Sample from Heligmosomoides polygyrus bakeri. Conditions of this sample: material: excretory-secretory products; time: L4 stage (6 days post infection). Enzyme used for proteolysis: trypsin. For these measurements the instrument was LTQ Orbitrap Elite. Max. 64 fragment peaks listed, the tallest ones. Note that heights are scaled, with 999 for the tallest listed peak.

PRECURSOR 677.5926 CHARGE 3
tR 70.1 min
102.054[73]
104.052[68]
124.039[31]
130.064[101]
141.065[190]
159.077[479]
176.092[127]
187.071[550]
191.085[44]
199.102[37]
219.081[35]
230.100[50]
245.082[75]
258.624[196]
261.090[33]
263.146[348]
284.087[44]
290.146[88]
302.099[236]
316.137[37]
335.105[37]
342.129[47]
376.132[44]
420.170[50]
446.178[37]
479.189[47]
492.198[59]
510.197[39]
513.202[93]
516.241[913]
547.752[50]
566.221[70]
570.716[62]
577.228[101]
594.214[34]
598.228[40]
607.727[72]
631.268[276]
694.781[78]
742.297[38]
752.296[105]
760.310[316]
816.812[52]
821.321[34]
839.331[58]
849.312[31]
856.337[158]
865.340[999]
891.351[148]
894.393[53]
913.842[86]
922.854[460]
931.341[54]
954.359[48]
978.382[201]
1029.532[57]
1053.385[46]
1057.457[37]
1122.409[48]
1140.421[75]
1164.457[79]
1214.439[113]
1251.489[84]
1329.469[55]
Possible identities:
1. GEDPEDHSWSMEDPEDR - high
Precursor error: -1.8 ppm
Explained intensity: 76%
Bonds covered: 13 of 16
Taxon: Heligmosomoides polygyrus
What each peak is:
290.146,y2 +DR
516.241,y4 +PE
258.624,y4^2
631.268,y5 +D
316.137,y5^2
760.310,y6 +E
891.351,y7 +M
446.178,y7^2
978.382,y8 +S
1164.457,y9 +W
1251.489,y10 +S
694.781,y11^2 +H
752.296,y12^2 +D
816.812,y13^2 +E
865.340,y14^2 +P
577.228,y14^3
922.854,y15^2 +D
187.071,b2 +GE
302.099,b3 +D
1053.385,b9
1140.421,b10 +S
570.716,b10^2
742.297,y6-H2O
856.337,y14-H2O^2
913.842,y15-H2O^2
284.087,b3-H2O
1122.409,b10-H2O
159.077,a2
191.085,internal SM-CO
219.081,internal SM
261.090,internal ME
342.129,internal EDP
479.189,internal PEDH
566.221,internal PEDHS
102.054,immonium E
104.052,immonium M